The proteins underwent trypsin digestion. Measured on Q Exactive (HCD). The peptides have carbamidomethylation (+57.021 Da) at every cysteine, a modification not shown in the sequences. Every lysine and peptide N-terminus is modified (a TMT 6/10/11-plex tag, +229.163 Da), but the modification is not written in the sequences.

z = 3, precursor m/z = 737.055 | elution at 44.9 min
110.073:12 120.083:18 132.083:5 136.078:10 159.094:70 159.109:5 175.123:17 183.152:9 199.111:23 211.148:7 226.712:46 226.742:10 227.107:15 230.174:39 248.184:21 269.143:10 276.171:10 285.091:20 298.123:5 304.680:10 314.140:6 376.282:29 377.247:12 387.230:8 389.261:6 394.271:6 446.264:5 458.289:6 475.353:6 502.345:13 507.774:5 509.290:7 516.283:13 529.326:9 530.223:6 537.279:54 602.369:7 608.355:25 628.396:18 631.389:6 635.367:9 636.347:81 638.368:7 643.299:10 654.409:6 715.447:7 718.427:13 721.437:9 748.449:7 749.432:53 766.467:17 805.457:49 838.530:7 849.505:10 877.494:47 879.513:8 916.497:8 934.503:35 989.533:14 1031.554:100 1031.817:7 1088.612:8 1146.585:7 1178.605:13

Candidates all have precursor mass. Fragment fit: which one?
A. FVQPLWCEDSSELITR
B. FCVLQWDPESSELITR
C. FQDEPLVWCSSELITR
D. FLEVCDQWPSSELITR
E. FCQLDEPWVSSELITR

B fits best.

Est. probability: 0.99
Peak annotations:
* 175.12 = y1+ +R
* 276.17 = y2+ +T
* 389.26 = y3+ +I
* 502.35 = y4+ +L
* 631.39 = y5+ +E
* 718.43 = y6+ +S
* 805.46 = y7+ +S
* 934.50 = y8+ +E
* 1031.55 = y9+ +P
* 516.28 = y9++
* 1146.59 = y10+ +D
* 377.25 = b1+ +F
* 537.28 = b2+ +C
* 636.35 = b3+ +V
* 749.43 = b4+ +L
* 877.49 = b5+ +Q
* 1178.61 = b7+ +WD
* 916.50 = y8-H2O+
* 507.77 = y9-NH3++
* 509.29 = a2+
* 608.36 = a3+
* 721.44 = a4+
* 849.51 = a5+
* 199.11 = internal-PE-CO
* 227.11 = internal-PE
* 314.14 = internal-PES
* 530.22 = internal-PESSE
* 643.30 = internal-PESSEL
* 120.08 = immonium F
* 159.09 = immonium W
* 230.17 = intact tag